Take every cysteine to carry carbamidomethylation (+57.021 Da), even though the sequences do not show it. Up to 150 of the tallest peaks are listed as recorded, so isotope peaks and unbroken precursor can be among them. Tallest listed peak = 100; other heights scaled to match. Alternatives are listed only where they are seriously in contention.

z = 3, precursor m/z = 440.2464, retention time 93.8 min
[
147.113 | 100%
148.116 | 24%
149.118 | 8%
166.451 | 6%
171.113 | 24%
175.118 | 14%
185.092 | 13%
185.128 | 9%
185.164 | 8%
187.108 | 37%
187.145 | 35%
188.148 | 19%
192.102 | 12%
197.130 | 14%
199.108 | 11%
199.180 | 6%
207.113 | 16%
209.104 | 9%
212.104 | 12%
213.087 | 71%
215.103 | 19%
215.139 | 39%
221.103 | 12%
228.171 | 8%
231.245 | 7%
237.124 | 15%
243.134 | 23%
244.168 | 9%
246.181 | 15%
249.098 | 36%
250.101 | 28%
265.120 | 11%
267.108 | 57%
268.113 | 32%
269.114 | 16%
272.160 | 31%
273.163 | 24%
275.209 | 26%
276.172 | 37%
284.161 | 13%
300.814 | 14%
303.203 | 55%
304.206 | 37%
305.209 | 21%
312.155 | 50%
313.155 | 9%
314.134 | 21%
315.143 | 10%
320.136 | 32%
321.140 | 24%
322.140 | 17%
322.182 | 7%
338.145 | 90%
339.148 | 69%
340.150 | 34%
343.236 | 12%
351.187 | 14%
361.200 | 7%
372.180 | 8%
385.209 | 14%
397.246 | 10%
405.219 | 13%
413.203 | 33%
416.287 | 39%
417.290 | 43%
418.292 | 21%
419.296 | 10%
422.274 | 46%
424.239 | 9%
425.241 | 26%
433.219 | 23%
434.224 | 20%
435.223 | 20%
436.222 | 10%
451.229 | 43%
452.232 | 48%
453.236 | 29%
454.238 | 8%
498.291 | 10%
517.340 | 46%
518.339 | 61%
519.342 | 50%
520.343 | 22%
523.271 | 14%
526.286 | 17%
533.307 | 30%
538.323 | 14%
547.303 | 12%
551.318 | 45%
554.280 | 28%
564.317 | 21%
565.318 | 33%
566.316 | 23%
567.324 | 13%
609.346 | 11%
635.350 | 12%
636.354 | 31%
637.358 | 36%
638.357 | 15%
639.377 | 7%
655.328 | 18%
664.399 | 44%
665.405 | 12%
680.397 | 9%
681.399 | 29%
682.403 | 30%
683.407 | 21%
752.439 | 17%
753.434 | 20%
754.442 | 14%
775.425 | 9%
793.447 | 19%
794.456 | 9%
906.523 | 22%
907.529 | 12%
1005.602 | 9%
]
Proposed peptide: TPDVLEIEFKK
How sure: 0.99
Other contenders: nothing close
Calculated monoisotopic mass: 1317.7180 Da | Bond coverage: 10 of 10 | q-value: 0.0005 | Protein match: Argininosuccinate synthase (Ass1, P09034) | Protein's organism: Rattus norvegicus | Measured neutral mass: 1317.717 Da
Ions assigned: {"147.113": "y1", "148.116": "y1+i", "171.113": "a2", "199.108": "b2", "275.209": "y2", "312.155": "int PDV", "313.155": "int PDV+i", "314.134": "b3", "385.209": "a4", "413.203": "b4", "422.274": "y3", "425.241": "int PDVL", "498.291": "a5", "526.286": "b5", "533.307": "y4-H2O", "551.318": "y4", "554.280": "int PDVLE", "609.346": "y10^2", "655.328": "b6", "664.399": "y5", "665.405": "y5+i", "775.425": "y6-H2O", "793.447": "y6", "794.456": "y6+i", "906.523": "y7", "907.529": "y7+i", "1005.602": "y8"}

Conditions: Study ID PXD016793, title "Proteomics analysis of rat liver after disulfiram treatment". Sample origin: Rattus norvegicus. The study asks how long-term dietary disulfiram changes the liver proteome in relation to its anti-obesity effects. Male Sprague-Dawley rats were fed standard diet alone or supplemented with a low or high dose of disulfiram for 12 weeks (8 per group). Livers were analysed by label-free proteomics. Sample details: strain: Sprague-Dawley; material: liver; treatment: disulfiram; dose: 100 mg/kg body weight; medium: standard diet; time: 12 weeks. For digestion, trypsin was used. Measured on Q Exactive (HCD).